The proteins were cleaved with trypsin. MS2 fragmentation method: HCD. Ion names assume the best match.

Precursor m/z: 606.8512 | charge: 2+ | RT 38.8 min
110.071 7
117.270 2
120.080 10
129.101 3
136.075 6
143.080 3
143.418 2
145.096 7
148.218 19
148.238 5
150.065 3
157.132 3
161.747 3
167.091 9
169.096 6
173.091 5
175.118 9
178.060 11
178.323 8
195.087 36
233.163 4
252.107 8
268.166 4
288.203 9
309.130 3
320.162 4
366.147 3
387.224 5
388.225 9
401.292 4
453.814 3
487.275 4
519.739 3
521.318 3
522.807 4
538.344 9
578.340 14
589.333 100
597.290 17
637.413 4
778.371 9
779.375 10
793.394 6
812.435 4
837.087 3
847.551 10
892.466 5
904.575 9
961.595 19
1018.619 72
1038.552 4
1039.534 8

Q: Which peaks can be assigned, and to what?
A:
110.071: immonium H
167.091: a2
175.118: y1
195.087: b2
252.107: b3
268.166: int. GPI
288.203: y2
309.130: b4
366.147: b5
401.292: y3
521.318: y4-17
538.344: y4
578.340: y11^2
637.413: y5
847.551: y7
904.575: y8
961.595: y9
1018.619: y10

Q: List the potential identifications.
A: GHGGGPIVHIIR (very high)

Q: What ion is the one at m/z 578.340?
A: The peak at m/z 578.340 is y11^2: the last 11 residues (HGGGPIVHIIR), charge 2+.

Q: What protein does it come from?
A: Pentafunctional AROM polypeptide (RHTO0S_08e04588g, A0A061B2K6, Rhodotorula toruloides), residues 992 to 1003 (shared; other genes: 2).

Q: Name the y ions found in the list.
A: y1, y2, y3, y4, y5, y7, y8, y9, y10 and y11.

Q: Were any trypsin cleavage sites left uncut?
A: No missed sites.